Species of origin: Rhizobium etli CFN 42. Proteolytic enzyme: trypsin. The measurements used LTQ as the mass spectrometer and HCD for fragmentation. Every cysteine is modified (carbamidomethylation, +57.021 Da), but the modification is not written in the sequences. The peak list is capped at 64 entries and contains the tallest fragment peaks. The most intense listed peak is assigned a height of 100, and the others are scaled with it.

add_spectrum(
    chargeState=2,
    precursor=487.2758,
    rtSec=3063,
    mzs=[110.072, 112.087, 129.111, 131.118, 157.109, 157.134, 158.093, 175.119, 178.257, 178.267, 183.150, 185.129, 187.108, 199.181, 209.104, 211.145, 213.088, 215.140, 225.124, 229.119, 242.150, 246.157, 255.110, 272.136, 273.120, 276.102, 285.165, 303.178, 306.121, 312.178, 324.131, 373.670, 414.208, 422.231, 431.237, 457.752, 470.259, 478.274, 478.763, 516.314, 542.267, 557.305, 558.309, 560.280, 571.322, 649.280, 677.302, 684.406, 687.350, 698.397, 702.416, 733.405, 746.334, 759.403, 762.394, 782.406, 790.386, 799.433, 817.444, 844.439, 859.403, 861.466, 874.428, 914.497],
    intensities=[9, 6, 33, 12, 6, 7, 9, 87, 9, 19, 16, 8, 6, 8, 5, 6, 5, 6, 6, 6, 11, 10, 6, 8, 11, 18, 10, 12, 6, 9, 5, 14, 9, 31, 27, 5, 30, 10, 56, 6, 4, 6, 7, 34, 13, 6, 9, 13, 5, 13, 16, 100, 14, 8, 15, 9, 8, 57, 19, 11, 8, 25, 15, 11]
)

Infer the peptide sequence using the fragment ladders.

Precursor m/z = 487.2758, charge = 2+, neutral mass = 972.537 Da.

For the y series, read from the C-terminus and start from water plus a proton (19.018):
y1 175.119: +156.101 = R
y 516.314: +341.195 = unidentified residues
y 702.416: +186.102 = tentatively S + V, order unknown
y 817.444: +115.028 = D
From the last y ion to the intact peptide (MH+): 156.10 = R

b ladder as read from the N-terminus, with a proton (1.007) as the base:
b2 272.136: +271.129 = tentatively D + R, order unknown
b 571.322: +299.186 = unidentified residues
b 684.406: +113.084 = L/I
b 799.433: +115.027 = D
Remainder from the last b ion to MH+ minus water: 156.10 = R

b 571.322 plus y 516.314 differs from the neutral mass plus two protons by 113.08 = L/I

That gives RD[186.102 Da]LLDR; these steps do not settle the rest. Each L may be isoleucine.

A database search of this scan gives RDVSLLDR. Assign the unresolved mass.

VS accounts for the 186.102 gap (calc. 186.100).
Its calculated mass is 972.535 Da, and the precursor gives 972.537.

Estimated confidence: 99%
Ion assignments:
112.087,Imm-R-NH3
157.109,y1-H2O+
158.093,y1-NH3+
175.119,y1+
255.110,b2-NH3+
272.136,b2+
273.120,y2-NH3+
478.274,parent-H2O++
478.763,parent-NH3++
516.314,y4+
571.322,b5+
684.406,b6+
702.416,y6+
782.406,b7-NH3+
799.433,b7+
817.444,y7+